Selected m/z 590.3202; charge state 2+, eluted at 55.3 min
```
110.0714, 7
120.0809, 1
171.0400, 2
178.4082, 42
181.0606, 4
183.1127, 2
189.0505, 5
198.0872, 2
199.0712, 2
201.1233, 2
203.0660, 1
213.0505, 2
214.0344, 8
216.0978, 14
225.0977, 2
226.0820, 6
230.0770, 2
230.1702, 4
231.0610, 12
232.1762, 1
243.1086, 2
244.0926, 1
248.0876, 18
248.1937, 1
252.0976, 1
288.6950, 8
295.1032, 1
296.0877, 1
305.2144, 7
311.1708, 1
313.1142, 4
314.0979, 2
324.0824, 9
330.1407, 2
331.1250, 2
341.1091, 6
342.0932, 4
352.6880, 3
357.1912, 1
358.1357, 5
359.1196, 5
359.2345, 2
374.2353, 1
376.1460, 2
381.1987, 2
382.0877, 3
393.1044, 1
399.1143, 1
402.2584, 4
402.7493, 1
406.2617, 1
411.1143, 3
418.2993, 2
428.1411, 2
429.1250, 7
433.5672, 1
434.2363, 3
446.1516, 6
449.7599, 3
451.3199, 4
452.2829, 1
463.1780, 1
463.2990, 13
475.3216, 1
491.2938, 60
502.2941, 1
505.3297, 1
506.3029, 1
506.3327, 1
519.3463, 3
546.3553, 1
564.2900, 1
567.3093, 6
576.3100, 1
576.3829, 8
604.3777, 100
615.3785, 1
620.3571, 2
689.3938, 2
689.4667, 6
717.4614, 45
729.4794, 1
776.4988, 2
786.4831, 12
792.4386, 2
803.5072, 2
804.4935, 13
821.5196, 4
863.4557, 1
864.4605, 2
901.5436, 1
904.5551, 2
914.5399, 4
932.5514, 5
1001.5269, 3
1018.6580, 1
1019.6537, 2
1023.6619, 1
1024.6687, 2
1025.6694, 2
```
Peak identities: 248.09 y2 | 376.15 y3 | 463.18 y4 | 491.29 b1 | 604.38 b2 | 717.46 b3 | 804.49 b4 | 932.55 b5 | 230.08 y2-H2O | 231.06 y2-NH3 | 358.14 y3-H2O | 359.12 y3-NH3 | 446.15 y4-NH3 | 786.48 b4-H2O | 914.54 b5-H2O | 463.30 a1 | 576.38 a2 | 689.47 a3 | 776.50 a4 | 904.56 a5 | 183.11 internal-LS-H2O | 198.09 internal-SQ-H2O | 201.12 internal-LS | 216.10 internal-SQ | 243.11 internal-QN | 330.14 internal-SQN | 305.21 cleaved tag
Top candidate: [+304.2071]-WILSQND [0.99]
Formula: C47[13C]7H83N11[15N]2O16
Precursor mass error: +0.2 ppm
Cleavages seen: 5 of 6
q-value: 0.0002
Protein: Polypeptide N-acetylgalactosaminyltransferase 3 (GALNT3, Q14435)
Taxon: Homo sapiens
Precursor neutral mass: 1178.626 Da
Order taken from the database: N6-D7

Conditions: The sample analysed here came from Homo sapiens. Enzyme: trypsin. Fragment spectra were generated by HCD and measured on Orbitrap Fusion Lumos.